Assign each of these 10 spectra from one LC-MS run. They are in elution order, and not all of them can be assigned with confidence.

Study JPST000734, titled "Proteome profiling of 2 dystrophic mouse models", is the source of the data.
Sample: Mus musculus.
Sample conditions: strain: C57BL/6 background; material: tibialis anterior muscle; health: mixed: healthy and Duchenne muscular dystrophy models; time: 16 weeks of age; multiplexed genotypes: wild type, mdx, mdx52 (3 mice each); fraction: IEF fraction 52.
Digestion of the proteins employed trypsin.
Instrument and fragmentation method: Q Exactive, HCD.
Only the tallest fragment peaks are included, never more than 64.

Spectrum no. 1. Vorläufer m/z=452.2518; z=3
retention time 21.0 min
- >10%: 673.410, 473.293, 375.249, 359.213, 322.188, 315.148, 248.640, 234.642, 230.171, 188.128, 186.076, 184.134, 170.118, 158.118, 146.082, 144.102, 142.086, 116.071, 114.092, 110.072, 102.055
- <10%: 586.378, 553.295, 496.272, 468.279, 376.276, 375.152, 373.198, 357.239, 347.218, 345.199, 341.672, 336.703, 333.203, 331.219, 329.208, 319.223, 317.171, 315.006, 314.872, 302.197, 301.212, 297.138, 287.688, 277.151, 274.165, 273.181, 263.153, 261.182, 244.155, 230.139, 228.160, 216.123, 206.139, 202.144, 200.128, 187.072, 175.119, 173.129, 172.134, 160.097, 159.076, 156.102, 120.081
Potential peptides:
1) [TMT6plex]-EHGESLD[Dehydrated]K[TMT6plex] [90%]
Modifications: a TMT 6/10/11-plex tag on the N-terminus, dehydration on D7 and a TMT 6/10/11-plex tag on K8
Cleavages seen: 7 of 7
Taxon: Mus musculus
Fragment matches: 248.640 [b2^2+], 473.293 [y2], 110.072 [imm. H], 230.171 [cleaved tag], 359.213 [b1], 673.410 [y4], 102.055 [imm. E], 376.276 [y1], 496.272 [b2], 277.151 [b3^2+], 331.219 [a1], 341.672 [b4^2+], 553.295 [b3], 468.279 [a2], 586.378 [y3]

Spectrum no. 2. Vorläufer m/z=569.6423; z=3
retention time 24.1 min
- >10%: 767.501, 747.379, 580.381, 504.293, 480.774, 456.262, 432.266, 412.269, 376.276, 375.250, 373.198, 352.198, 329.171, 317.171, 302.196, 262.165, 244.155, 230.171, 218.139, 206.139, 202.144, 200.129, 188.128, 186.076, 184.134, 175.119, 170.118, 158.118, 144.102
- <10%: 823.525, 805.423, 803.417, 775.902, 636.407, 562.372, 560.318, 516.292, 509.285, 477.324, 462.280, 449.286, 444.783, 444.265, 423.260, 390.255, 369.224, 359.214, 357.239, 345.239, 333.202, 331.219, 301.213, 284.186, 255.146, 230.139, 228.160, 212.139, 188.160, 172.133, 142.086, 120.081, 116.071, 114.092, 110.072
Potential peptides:
1) [TMT6plex]-EK[TMT6plex]EN[Deamidated]GFSSPPR [99%]
Modifications: a TMT 6/10/11-plex tag on the N-terminus, a TMT 6/10/11-plex tag on K2 and deamidation on N4
Cleavages seen: 7 of 10
Taxon: Mus musculus
Fragment matches: 480.774 [b4^2+], 230.171 [cleaved tag], 747.379 [y7], 352.198 [y3-NH3], 456.262 [y4], 175.119 [y1], 255.146 [y2-NH3], 423.260 [b3^2+], 369.224 [y3], 359.214 [b1], 509.285 [b5^2+], 331.219 [a1], 120.081 [imm. F]

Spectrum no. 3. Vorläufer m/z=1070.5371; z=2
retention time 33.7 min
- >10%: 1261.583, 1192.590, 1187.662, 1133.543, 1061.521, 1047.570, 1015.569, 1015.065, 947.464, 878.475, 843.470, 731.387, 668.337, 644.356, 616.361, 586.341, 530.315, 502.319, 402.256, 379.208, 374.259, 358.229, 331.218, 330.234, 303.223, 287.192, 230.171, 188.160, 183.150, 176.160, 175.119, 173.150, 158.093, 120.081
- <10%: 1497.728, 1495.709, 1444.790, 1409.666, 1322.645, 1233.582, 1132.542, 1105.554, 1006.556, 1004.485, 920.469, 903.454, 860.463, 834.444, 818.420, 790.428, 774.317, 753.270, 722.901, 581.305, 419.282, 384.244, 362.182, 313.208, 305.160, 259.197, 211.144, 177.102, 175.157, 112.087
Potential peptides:
1) [TMT6plex]-TAQNSSEGQEPISTTGFR at M+1 [99%]
Modifications: a TMT 6/10/11-plex tag on the N-terminus
Cleavages seen: 14 of 17
Taxon: Mus musculus
Fragment matches: 230.171 [cleaved tag], 878.475 [y8], 331.218 [b1], 402.256 [b2], 644.356 [b4], 175.119 [y1], 530.315 [b3], 303.223 [a1], 374.259 [a2], 947.464 [b7], 158.093 [y1-NH3], 120.081 [imm. F], 1261.583 [b10], 668.337 [y6], 183.150 [int PI-CO], 1061.521 [precursor-NH3^2+], 1192.590 [y11], 1133.543 [b9 M+1], 731.387 [b5], 616.361 [a4], 502.319 [a3], 379.208 [y3], 818.420 [b6], 112.087 [imm. R-NH3], 1004.485 [b8], 362.182 [y3-NH3], 1132.542 [b9], 384.244 [b2-H2O], 790.428 [a6], 581.305 [y5], 860.463 [y8-H2O], 1495.709 [y14], 211.144 [int PI], 305.160 [y2-NH3]

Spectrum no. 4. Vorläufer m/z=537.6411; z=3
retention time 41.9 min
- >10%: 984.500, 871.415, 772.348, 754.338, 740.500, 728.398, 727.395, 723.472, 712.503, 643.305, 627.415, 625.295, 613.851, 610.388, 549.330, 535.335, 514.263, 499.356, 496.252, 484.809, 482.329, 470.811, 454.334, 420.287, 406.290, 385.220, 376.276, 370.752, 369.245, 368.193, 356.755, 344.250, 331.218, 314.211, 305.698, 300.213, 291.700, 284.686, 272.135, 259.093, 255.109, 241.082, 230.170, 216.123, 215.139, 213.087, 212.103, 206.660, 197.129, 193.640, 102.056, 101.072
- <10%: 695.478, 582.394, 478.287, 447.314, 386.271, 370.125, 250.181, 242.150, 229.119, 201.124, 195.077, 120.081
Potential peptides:
1) [TMT6plex]-RIQLVEEELD[Dehydrated]R [85%]
Modifications: a TMT 6/10/11-plex tag on the N-terminus and dehydration on D10
Cleavages seen: 9 of 10
Fragment matches: 610.388 [b3-NH3], 385.220 [y3], 772.348 [y6], 643.305 [y5], 482.329 [b2-NH3], 514.263 [y4], 484.809 [b6^2+], 314.211 [b3^2+], 723.472 [b4-NH3], 499.356 [b2], 255.109 [y2-NH3], 193.640 [b1^2+], 871.415 [y7], 102.056 [imm. E], 368.193 [y3-NH3], 754.338 [y6-H2O], 549.330 [b7^2+], 305.698 [b3-NH3^2+], 230.170 [cleaved tag], 241.082 [int EE-H2O], 420.287 [b5^2+], 625.295 [y5-H2O], 370.752 [b4^2+], 272.135 [y2], 613.851 [b8^2+], 496.252 [y4-H2O], 984.500 [y8], 259.093 [int EE], 627.415 [b3], 101.072 [imm. Q], 712.503 [a4], 740.500 [b4], 229.119 [int VE], 201.124 [int VE-CO], 386.271 [b1], 242.150 [int IQ], 250.181 [b2^2+]

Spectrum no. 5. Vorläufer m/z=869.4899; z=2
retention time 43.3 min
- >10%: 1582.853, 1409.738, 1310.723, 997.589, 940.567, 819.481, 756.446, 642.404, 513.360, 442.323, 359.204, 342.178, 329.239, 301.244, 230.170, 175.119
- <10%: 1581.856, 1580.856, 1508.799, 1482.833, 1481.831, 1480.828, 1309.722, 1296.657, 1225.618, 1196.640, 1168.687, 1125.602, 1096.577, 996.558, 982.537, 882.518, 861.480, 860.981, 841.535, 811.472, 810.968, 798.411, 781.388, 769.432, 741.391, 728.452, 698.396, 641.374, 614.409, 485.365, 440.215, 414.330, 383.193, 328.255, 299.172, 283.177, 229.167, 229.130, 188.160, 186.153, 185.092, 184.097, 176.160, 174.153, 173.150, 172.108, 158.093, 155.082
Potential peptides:
1) [TMT6plex]-VLAENLAGPGK[Succinyl]PSR [90%]
Modifications: a TMT 6/10/11-plex tag on the N-terminus and succinylation on K11
Cleavages seen: 9 of 13
Taxon: Mus musculus
Fragment matches: 230.170 [cleaved tag], 329.239 [b1], 301.244 [a1], 442.323 [b2], 756.446 [b5], 513.360 [b3], 642.404 [b4], 359.204 [y3], 940.567 [b7], 1409.738 [y13], 342.178 [y3-NH3], 997.589 [b8], 175.119 [y1], 1096.577 [y10], 798.411 [y7], 1296.657 [y12], 741.391 [y6], 1225.618 [y11], 383.193 [int PGK[Succinyl]], 861.480 [precursor-NH3^2+ M+1], 414.330 [a2], 860.981 [precursor-NH3^2+], 614.409 [a4], 982.537 [y9], 299.172 [int NLA], 781.388 [y7-NH3], 440.215 [int GPGK[Succinyl]], 158.093 [y1-NH3], 485.365 [a3], 155.082 [int GP], 185.092 [int PS], 728.452 [a5]

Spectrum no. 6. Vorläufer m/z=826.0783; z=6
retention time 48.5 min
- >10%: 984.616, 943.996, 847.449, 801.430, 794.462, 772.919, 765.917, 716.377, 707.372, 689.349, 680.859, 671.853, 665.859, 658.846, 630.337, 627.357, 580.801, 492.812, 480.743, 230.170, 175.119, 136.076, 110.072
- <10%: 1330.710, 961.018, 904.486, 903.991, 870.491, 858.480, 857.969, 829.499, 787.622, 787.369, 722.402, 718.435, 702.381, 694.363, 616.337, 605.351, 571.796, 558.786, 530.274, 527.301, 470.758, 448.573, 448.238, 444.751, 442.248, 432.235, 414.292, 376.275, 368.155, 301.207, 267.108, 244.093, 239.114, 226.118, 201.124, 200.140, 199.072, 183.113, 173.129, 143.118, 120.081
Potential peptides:
1) [TMT6plex]-ALC[Carbamidomethyl]DRDVTVTAIGIGDM[Oxidation]FHETHESENLYSIAC[Carbamidomethyl]DK[TMT6plex]PQQVR at M+1 [85%]
2) [TMT6plex]-ALC[Carbamidomethyl]DRDVTVTAIGIGDMFHETH[Oxidation]ESENLYSIAC[Carbamidomethyl]DK[TMT6plex]PQQVR at M+1 [5%]
3) [TMT6plex]-ALC[Carbamidomethyl]DRDVTVTAIGIGDMFH[Oxidation]ETHESENLYSIAC[Carbamidomethyl]DK[TMT6plex]PQQVR at M+1 [5%]
Modifications: a TMT 6/10/11-plex tag on the N-terminus, carbamidomethylation on C3, oxidation on M17, carbamidomethylation on C32 and a TMT 6/10/11-plex tag on K34
Cleavages seen: 22 of 38
Taxon: Mus musculus
Fragment matches under the best match: 492.812 [y6^2+], 716.377 [b11^2+], 801.430 [b13^2+], 230.170 [cleaved tag], 680.859 [b10^2+], 671.853 [b10-H2O^2+], 765.917 [y11^2+], 630.337 [b9^2+], 847.449 [y12^2+], 665.859 [y9^2+], 110.072 [imm. H], 580.801 [b8^2+], 707.372 [b11-H2O^2+], 627.357 [y5], 772.919 [b12^2+], 480.743 [b6^2+], 136.076 [imm. Y], 175.119 [y1], 984.616 [y6], 689.349 [b4], 943.996 [b16^2+], 722.402 [y10^2+], 571.796 [b8-H2O^2+], 173.129 [int VT-CO], 267.108 [int HE], 239.114 [int TH], 301.207 [b1], 530.274 [b7^2+], 120.081 [imm. F], 904.486 [y13^2+ M+1], 183.113 [int VT-H2O], 1330.710 [y9], 244.093 [int EN], 857.969 [b14^2+], 903.991 [y13^2+], 226.118 [int PQ], 414.292 [b2], 201.124 [int VT], 961.018 [y14^2+], 368.155 [int HET]

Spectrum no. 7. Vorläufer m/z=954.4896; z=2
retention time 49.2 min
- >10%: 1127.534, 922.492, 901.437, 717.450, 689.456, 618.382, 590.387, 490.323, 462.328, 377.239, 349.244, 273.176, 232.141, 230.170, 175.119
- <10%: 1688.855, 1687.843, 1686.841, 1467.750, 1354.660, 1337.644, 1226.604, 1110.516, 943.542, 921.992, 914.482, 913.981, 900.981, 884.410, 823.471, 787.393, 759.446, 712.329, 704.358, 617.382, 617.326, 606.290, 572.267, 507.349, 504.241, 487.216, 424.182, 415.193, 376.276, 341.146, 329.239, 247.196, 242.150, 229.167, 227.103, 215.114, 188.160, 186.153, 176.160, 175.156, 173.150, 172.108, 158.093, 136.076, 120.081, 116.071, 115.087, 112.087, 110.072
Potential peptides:
1) [TMT6plex]-FIQVPENM[Oxidation]SIE[Methyl]EGR [45%]
2) [TMT6plex]-FIQVPENM[Oxidation]SIEE[Methyl]GR [45%]
Taxon: Mus musculus
Fragment matches under the best match: 230.170 [cleaved tag], 618.382 [b3], 377.239 [b1], 490.323 [b2], 717.450 [b4], 1127.534 [y10-CH4SO], 349.244 [a1], 922.492 [precursor-CH4SO^2+], 232.141 [y2], 462.328 [a2], 590.387 [a3], 689.456 [a4], 901.437 [y8-CH4SO], 175.119 [y1], 1226.604 [y11-CH4SO], 341.146 [int PEN], 158.093 [y1-NH3], 1354.660 [y12-CH4SO], 1467.750 [y13-CH4SO], 617.326 [y5], 704.358 [y6], 504.241 [y4], 227.103 [int PE], 215.114 [y2-NH3], 120.081 [imm. F], 943.542 [b6], 112.087 [imm. R-NH3], 242.150 [int IQ], 787.393 [y7-CH4SO], 487.216 [y4-NH3]

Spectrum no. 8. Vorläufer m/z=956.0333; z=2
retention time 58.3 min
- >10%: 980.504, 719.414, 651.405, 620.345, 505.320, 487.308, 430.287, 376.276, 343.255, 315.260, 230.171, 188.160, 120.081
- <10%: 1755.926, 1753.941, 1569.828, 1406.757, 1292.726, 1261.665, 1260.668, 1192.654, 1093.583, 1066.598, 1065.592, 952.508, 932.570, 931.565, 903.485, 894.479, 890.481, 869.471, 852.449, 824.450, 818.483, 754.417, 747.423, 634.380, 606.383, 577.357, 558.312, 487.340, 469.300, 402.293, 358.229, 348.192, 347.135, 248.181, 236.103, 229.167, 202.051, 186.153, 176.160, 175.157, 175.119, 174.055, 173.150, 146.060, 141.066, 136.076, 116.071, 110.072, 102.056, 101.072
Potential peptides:
1) [TMT6plex]-LSGFW[Dioxidation]QLVVDEK[TMT6plex] [90%]
Modifications: a TMT 6/10/11-plex tag on the N-terminus, dioxidation on W5 and a TMT 6/10/11-plex tag on K12
Cleavages seen: 11 of 11
Taxon: Mus musculus
Fragment matches: 230.171 [cleaved tag], 505.320 [y2], 376.276 [y1], 343.255 [b1], 315.260 [a1], 487.308 [b3], 980.504 [b6], 120.081 [imm. F], 620.345 [y3], 719.414 [y4], 430.287 [b2], 852.449 [b5], 818.483 [y5], 606.383 [a4], 1093.583 [b7], 1192.654 [b8], 634.380 [b4], 1406.757 [b10], 952.508 [a6], 932.570 [y6 M+1], 824.450 [a5], 931.565 [y6], 1066.598 [a7 M+1], 1065.592 [a7], 347.135 [int W[Dioxidation]Q], 402.293 [a2], 101.072 [imm. Q], 1260.668 [y8-NH3], 102.056 [imm. E], 469.300 [b3-H2O]

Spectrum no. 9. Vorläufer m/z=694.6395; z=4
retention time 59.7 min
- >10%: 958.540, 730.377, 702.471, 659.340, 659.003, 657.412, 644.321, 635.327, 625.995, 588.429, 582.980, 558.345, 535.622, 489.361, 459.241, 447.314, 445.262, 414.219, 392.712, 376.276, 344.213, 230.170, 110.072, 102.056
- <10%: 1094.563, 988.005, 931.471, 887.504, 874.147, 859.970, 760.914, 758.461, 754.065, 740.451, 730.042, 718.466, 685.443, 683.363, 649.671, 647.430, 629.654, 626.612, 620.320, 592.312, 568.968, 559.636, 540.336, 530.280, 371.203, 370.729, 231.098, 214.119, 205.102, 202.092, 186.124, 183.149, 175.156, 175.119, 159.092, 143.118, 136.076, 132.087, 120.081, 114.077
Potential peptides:
1) [TMT6plex]-NTLVTEAVQAPQLAAEAVNVIK[TMT6plex] with a calcium ion in place of two protons (+37.947 Da) (unlocalised) [90%]
Taxon: Mus musculus
Fragment matches: 376.276 [y1], 489.361 [y2], 230.170 [cleaved tag], 558.345 [b3], 657.412 [b4], 445.262 [b2], 702.471 [y4], 102.056 [imm. E], 588.429 [y3], 958.540 [b7], 344.213 [b1], 887.504 [b6], 740.451 [b5-H2O], 685.443 [y4-NH3], 758.461 [b5], 859.970 [y14^2+], 540.336 [b3-H2O]

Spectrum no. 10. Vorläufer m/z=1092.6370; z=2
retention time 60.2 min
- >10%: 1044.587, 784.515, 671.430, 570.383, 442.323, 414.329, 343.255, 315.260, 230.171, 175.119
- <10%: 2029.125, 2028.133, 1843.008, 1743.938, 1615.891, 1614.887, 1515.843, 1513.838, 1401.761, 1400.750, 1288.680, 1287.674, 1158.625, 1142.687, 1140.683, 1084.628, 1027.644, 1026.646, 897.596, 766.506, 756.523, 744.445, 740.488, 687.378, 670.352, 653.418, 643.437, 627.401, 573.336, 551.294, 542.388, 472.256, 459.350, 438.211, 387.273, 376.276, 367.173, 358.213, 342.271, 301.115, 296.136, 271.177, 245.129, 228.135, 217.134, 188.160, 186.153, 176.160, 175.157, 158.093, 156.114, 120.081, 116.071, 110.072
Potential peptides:
1) [TMT6plex]-LVQTIIENPFLNGEVIR [99%]
Modifications: a TMT 6/10/11-plex tag on the N-terminus
Cleavages seen: 12 of 16
Taxon: Mus musculus
Fragment matches: 230.171 [cleaved tag], 343.255 [b1], 315.260 [a1], 442.323 [b2], 570.383 [b3], 671.430 [b4], 175.119 [y1], 784.515 [b5], 414.329 [a2], 1044.587 [y9], 897.596 [b6], 1401.761 [y12 M+1], 653.418 [b4-H2O], 643.437 [a4], 1158.625 [y10], 387.273 [y3], 766.506 [b5-H2O], 1288.680 [y11 M+1], 1140.683 [b8], 1027.644 [b7 M+1], 1400.750 [y12], 1287.674 [y11], 1026.646 [b7], 1615.891 [y14 M+1], 542.388 [a3], 573.336 [y5], 271.177 [y2-NH3], 756.523 [a5], 687.378 [y6], 217.134 [int PF-CO], 245.129 [int PF], 1513.838 [y13], 1614.887 [y14], 301.115 [int NGE], 670.352 [y6-NH3], 120.081 [imm. F], 358.213 [int PFL], 158.093 [y1-NH3], 472.256 [int NPFL], 228.135 [int VQ]